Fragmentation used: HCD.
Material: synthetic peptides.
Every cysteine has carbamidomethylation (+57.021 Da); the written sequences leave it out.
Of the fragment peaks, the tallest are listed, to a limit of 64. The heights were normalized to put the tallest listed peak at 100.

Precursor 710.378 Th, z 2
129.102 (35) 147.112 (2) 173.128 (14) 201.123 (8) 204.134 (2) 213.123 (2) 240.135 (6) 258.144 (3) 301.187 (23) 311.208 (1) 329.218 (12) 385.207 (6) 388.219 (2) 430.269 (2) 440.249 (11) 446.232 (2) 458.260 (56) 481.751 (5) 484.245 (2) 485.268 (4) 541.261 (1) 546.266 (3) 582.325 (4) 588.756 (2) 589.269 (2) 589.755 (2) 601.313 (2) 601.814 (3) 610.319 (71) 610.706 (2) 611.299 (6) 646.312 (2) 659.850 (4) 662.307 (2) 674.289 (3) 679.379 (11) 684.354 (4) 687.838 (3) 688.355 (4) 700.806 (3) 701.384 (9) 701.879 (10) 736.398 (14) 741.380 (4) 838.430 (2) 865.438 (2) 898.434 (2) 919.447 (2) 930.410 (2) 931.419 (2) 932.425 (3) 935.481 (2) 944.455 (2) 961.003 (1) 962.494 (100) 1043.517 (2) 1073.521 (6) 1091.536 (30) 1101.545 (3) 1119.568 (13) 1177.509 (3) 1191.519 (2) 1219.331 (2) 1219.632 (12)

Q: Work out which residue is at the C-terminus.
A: Lysine, symbol K.

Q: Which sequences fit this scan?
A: TVKEPEGPPPSPGK - high, 99%

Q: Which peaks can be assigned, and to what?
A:
y(1)-H2O: 129.10
y(1): 147.11
a(2): 173.13
b(2): 201.12
y(2): 204.13
internal-KE-H2O: 240.14
internal-KE: 258.14
y(3): 301.19
b(3)-H2O: 311.21
b(3): 329.22
y(4): 388.22
a(4): 430.27
b(4)-H2O: 440.25
b(4): 458.26
y(10)^2: 481.75
y(5): 485.27
y(6): 582.33
y(12)-H2O^2: 601.31
y(12)^2: 610.32
y(13)^2: 659.85
y(7): 679.38
b(6): 684.35
y(8): 736.40
b(7): 741.38
b(8): 838.43
y(9): 865.44
b(9): 935.48
y(10): 962.49
y(11)-H2O: 1073.52
y(11): 1091.54
b(11): 1119.57
y(12): 1219.63

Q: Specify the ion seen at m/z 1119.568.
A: Peak at m/z 1119.568, assigned b(11): the first 11 residues (TVKEPEGPPPS), charge 1+.

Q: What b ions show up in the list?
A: b2, b3, b4, b6, b7, b8, b9 and b11.